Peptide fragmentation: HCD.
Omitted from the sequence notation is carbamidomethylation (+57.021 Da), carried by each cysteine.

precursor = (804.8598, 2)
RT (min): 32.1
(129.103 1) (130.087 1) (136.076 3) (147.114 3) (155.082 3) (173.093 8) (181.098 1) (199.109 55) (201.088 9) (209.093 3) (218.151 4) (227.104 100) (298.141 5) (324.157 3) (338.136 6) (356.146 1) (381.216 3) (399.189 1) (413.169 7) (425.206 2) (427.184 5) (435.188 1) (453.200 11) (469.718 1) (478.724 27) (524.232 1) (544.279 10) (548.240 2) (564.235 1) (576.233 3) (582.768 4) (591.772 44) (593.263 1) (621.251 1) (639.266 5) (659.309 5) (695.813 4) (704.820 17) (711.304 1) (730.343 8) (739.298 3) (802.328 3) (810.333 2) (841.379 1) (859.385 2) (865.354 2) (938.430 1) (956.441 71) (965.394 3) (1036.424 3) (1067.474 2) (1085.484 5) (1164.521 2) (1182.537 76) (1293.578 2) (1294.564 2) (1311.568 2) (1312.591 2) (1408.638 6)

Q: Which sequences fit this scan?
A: AEPEPEPEADYYAK
Reliability: very strong

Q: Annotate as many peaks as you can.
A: y1-H2O 129.103, y1-NH3 130.087, immonium Y 136.076, y1 147.114, a2 173.093, int(EP-CO) 199.109, b2 201.088, int(EP-H2O) 209.093, y2 218.151, int(EP) 227.104, b3 298.141, int(PEP) 324.157, int(EPE-H2O) 338.136, int(EPE) 356.146, y3 381.216, a4 399.189, int(PEAD) 413.169, b4 427.184, int(EPEP) 453.200, y8-H2O++ 469.718, y8++ 478.724, b5 524.232, y4 544.279, int(PEADY) 576.233, y10-H2O++ 582.768, y10++ 591.772, int(PEPEAD) 639.266, y5 659.309, y12-H2O++ 695.813, y12++ 704.820, y6 730.343, int(PEADYY) 739.298, y7-H2O 841.379, y7 859.385, y8-H2O 938.430, y8 956.441, y9-H2O 1067.474, y9 1085.484, y10-H2O 1164.521, y10 1182.537, y11-H2O 1293.578, y11-NH3 1294.564, y12 1408.638

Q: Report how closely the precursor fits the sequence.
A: We calculate m/z 804.8568, so the error is +3.7 ppm.